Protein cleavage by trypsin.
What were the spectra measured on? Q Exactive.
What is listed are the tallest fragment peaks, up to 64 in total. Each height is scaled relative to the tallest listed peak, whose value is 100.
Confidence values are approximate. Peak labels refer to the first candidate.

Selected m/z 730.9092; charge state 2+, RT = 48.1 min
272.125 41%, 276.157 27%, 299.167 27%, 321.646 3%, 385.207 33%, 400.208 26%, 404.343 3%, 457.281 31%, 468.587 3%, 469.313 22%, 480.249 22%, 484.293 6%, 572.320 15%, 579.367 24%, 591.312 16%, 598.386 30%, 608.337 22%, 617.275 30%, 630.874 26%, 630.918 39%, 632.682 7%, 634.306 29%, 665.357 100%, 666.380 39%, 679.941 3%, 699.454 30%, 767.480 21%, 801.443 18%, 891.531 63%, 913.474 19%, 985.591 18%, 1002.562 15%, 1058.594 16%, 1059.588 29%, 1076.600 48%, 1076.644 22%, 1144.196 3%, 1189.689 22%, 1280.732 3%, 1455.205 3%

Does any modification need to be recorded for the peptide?
Yes, record acetylation on the N-terminus.

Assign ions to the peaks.
y2 +EK (276.157), y4 +GF (480.249), y5 +K (608.337), y6 +G (665.357), y8 +LL (891.531), y10 +GQ (1076.600), y11 +I (1189.689), y12(2+) +A (630.874), y13(2+) +A (666.380), b3 +[Acetyl]-SAA (272.125), b4 +I (385.207), y5-17 (591.312), y9-17 (1002.562), y10-18 (1058.594), y10-17 (1059.588)

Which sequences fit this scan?
1) [Acetyl]-SAAIGQLLGKGFEK, very high

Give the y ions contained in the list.
y2, y4, y5, y6, y8, y10, y11, y12 and y13.

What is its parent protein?
Uncharacterized protein (CHLRE_09g395350v5, A0A2K3DD83), residues 2 to 15.

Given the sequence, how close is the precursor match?
theoretical_mz=730.9090; error=+0.3 ppm.

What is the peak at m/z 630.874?
mz=630.874; ion=y12(2+); description=the last 12 residues (AIGQLLGKGFEK), charge 2+